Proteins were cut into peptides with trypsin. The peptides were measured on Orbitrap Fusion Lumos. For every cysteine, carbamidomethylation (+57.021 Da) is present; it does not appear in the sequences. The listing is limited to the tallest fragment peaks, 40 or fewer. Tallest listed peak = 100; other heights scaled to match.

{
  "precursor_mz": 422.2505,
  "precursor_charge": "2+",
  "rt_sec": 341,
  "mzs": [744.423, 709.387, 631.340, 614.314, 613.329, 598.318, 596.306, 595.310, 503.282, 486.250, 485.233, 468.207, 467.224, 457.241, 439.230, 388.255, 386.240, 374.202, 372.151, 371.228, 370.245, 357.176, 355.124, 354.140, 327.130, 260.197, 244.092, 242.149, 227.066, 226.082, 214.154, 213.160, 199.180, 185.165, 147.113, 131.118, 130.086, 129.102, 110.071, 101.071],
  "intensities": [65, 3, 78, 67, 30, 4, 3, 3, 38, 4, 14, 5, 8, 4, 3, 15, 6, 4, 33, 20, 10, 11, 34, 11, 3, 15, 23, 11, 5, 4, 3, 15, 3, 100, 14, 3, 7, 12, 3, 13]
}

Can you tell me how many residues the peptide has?
Peptide length = 7 residues.

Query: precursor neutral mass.
Mass (neutral) 842.486 Da, computed as (m/z − 1.00728) × 2.

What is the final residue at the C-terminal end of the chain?
It is lysine (K).

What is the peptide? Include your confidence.
VLQDQLK, 0.99

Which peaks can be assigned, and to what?
m/z 185.165: a2
m/z 631.340: y5
m/z 614.314: y5-NH3
m/z 744.423: y6
m/z 503.282: y4
m/z 372.151: int(QDQ)
m/z 613.329: y5-H2O
m/z 244.092: int(QD)
m/z 371.228: y3-NH3
m/z 388.255: y3
m/z 260.197: y2
m/z 213.160: b2
m/z 147.113: y1
m/z 485.233: int(LQDQ)
m/z 101.071: immonium Q
m/z 129.102: y1-H2O
m/z 357.176: int(LQD)
m/z 242.149: int(LQ)
m/z 370.245: y3-H2O
m/z 130.086: y1-NH3
m/z 486.250: y4-NH3
m/z 214.154: int(LQ-CO)

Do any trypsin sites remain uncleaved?
No, none.

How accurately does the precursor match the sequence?
Compared with the calculated m/z (422.2504), the error amounts to +0.3 ppm.

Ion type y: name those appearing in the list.
y1, y2, y3, y4, y5 and y6.